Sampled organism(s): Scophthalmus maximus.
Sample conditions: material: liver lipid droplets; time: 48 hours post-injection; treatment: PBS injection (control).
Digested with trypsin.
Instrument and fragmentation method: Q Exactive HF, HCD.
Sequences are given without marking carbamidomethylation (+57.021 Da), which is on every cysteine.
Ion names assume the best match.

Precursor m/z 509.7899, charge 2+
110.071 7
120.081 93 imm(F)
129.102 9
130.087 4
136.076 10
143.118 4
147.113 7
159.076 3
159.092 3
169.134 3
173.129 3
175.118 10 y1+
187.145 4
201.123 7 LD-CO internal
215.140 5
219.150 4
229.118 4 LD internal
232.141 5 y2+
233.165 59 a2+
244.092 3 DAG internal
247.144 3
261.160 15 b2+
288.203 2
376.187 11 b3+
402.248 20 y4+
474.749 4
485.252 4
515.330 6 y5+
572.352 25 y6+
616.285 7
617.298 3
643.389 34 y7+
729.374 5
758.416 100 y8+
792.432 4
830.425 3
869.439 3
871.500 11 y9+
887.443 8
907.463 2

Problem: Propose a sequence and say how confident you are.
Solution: FLDAGIGIGR (99%)

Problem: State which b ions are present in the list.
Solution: b2 and b3.

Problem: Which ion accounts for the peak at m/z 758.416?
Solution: m/z 758.416 is assigned as y8+, that is, the last 8 residues (DAGIGIGR), charge 1+.

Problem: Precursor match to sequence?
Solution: The error is +4.4 ppm relative to the theoretical m/z of 509.7876.